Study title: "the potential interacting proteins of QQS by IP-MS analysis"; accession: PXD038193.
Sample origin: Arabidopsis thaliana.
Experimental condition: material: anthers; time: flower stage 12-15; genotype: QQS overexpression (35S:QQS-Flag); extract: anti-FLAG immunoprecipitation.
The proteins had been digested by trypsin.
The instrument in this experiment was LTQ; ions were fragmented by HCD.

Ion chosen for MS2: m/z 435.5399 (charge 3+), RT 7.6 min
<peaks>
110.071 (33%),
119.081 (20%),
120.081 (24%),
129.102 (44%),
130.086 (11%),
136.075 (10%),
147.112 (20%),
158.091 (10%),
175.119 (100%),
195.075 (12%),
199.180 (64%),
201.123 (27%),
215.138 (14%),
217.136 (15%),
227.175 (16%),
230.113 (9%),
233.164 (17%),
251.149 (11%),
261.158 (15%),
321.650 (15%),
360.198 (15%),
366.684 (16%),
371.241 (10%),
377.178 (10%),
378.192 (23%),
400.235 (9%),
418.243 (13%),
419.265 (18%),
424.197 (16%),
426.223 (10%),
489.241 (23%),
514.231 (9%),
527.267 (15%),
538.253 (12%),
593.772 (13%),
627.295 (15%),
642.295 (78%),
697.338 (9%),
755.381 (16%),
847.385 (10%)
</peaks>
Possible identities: {"TQDIDDKEANR": "99%"}
Chemical formula: C51H85N17O23 | Theoretical neutral mass: 1303.6004 Da | Precursor error: -2.0 ppm | Backbone bonds with an ion: 6 of 10 | Peptide ends: one end was not made by the enzyme
Annotated peaks:
175.119,y1
360.198,y3
489.241,y4
366.684,y6²⁺
847.385,y7
424.197,y7²⁺
538.253,y9²⁺
230.113,b2
158.091,y1-NH3
593.772,y10-NH3²⁺